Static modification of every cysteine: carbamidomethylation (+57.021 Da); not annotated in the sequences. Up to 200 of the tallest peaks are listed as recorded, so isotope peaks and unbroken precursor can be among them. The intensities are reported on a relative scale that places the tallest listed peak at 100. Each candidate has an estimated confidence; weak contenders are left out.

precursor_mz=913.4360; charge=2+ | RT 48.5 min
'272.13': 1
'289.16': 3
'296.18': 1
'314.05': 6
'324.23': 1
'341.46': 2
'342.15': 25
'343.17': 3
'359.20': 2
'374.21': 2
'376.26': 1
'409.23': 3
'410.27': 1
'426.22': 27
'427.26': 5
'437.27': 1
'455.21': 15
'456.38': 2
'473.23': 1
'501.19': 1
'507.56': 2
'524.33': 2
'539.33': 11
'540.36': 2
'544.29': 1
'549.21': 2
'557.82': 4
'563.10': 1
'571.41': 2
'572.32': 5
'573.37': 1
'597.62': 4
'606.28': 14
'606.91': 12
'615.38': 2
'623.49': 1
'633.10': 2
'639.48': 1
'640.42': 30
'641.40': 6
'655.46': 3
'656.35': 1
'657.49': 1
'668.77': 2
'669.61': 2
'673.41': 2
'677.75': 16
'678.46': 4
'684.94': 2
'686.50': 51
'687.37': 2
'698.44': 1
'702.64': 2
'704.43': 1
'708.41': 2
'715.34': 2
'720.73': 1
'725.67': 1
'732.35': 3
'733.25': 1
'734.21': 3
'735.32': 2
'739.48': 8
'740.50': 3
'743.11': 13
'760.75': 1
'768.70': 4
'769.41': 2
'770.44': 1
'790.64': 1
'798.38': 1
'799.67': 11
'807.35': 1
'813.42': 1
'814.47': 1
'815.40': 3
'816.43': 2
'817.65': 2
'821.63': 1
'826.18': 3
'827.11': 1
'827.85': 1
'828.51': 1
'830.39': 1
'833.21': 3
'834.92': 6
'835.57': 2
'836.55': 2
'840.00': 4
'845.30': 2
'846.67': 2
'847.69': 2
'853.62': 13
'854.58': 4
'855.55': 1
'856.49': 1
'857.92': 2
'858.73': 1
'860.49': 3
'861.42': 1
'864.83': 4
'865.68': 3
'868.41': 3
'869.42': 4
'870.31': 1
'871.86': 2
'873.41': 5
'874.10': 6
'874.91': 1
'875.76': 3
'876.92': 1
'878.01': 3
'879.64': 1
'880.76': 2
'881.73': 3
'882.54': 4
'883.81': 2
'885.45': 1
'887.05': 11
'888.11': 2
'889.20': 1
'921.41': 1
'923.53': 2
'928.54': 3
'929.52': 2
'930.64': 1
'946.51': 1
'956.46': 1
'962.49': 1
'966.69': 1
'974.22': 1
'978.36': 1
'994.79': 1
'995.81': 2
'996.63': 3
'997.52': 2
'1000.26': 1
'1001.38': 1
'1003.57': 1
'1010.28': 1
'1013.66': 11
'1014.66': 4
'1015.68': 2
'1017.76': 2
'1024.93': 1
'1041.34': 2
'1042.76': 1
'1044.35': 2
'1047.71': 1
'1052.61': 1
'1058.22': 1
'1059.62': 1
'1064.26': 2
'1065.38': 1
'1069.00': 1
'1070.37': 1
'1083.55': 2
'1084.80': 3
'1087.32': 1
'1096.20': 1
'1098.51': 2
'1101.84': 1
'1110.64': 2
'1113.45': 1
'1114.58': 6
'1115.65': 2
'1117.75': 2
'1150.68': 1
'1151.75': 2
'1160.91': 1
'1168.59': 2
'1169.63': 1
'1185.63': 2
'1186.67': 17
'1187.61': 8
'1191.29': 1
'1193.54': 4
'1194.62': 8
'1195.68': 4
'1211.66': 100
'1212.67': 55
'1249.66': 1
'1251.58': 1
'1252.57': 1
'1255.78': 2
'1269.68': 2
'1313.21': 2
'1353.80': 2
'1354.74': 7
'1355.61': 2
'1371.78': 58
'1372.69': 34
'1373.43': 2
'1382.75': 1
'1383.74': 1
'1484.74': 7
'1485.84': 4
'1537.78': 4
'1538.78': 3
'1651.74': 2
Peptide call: (fo)-EALICPTCNVTIHNR
Assignment confidence: probable
Modifications: formylation on the N-terminus
Chemical formula: C75H124N24O25S2
Theoretical neutral mass: 1824.8611 Da
Precursor error: -2.0 ppm
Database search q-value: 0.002
Measured neutral mass: 1824.857 Da
Assignments: y2+ (289.16), b3+ (342.15), y3-NH3+ (409.23), y3+ (426.22), b4+ (455.21), b4+ isotope (456.38), y4+ (539.33), y4+ isotope (540.36), y10++ (606.28), b5+ (615.38), y5+ (640.42), y5+ isotope (641.40), y11++ (686.50), y6+ (739.48), y6+ isotope (740.50), y12++ (743.11), y13++ (799.67), y7+ (853.62), y7+ isotope (854.58), y8-NH3+ (996.63), y8-NH3+ isotope (997.52), y8+ (1013.66), y8+ isotope (1014.66), y9+ (1114.58), y9+ isotope (1115.65), b10+ (1186.67), b10+ isotope (1187.61), y10-NH3+ (1194.62), y10-NH3+ isotope (1195.68), y10+ (1211.66), y10+ isotope (1212.67), b11-H2O+ (1269.68), y11-H2O+ (1353.80), y11-NH3+ (1354.74), y11-NH3+ isotope (1355.61), y11+ (1371.78), y11+ isotope (1372.69), y12+ (1484.74), y12+ isotope (1485.84), b13+ (1537.78), b13+ isotope (1538.78)

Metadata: The study covers Mus musculus and Rattus norvegicus. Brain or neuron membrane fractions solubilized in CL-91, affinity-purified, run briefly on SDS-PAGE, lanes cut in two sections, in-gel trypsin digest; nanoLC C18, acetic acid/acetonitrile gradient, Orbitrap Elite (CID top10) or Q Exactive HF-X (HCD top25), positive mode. Sample details: material: brain membrane fraction; genotype: NRX3 knockout; treatment: affinity purification with anti-NRX3; method: Orbitrap Elite, CID top10. Peptides were produced with trypsin as the protease. Tandem mass spectra were obtained by CID. Fragment masses are of low resolution, good to about 0.5 m/z.